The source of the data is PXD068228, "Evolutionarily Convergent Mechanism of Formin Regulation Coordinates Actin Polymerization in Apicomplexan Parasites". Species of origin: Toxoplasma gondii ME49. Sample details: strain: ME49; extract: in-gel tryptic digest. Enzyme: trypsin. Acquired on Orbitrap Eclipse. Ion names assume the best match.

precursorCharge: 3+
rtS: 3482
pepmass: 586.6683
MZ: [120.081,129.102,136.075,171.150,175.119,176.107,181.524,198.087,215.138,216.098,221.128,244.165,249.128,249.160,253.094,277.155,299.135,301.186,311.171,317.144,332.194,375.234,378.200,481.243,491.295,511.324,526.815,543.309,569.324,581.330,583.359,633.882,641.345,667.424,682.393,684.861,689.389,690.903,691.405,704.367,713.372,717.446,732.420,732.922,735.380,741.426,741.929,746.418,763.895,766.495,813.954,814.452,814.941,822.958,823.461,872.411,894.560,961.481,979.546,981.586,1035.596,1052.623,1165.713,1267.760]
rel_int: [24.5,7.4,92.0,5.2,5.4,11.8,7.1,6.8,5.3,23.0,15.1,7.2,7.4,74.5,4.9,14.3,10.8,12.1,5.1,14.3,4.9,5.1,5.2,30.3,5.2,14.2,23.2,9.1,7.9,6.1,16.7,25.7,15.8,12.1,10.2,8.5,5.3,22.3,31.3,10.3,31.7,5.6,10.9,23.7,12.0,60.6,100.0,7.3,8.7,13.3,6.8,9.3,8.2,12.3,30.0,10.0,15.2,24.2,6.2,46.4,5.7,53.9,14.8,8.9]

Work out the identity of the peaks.
y2 +PK (244.165), y3 +G (301.186), y5 +PL (511.324), y6 +R (667.424), y7 +V (766.495), y8 +Q (894.560), y9 +S (981.586), y9^2+ (491.295), y10 +A (1052.623), y10^2+ (526.815), y11 +L (1165.713), y11^2+ (583.359), y12^2+ +T (633.882), y13^2+ +N (690.903), y14^2+ +T (741.426), y15^2+ +Y (822.958), b2 +LY (277.155), b3 +T (378.200), y1-18 (129.102), y7-17^2+ (375.234), y10-17 (1035.596), y13-17^2+ (682.393), y14-18^2+ (732.420), y14-17^2+ (732.922), y15-18^2+ (813.954), y15-17^2+ (814.452), a2 (249.160), int. TN-18 (198.087), int. TL (215.138), int. TN (216.098), int. TNT-18 (299.135), int. TNT (317.144), imm(Y) (136.075), y13^2+ isotope (691.405), y14^2+ isotope (741.929)

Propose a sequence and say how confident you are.
LYTNTLASQVRPLGPK
Conf.: very strong, 99%

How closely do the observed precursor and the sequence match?
The computed m/z is 586.6685; the error is therefore -0.3 ppm.

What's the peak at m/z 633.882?
The peak at m/z 633.882 is the ion y12^2+, which here means the last 12 residues (TLASQVRPLGPK), charge 2+.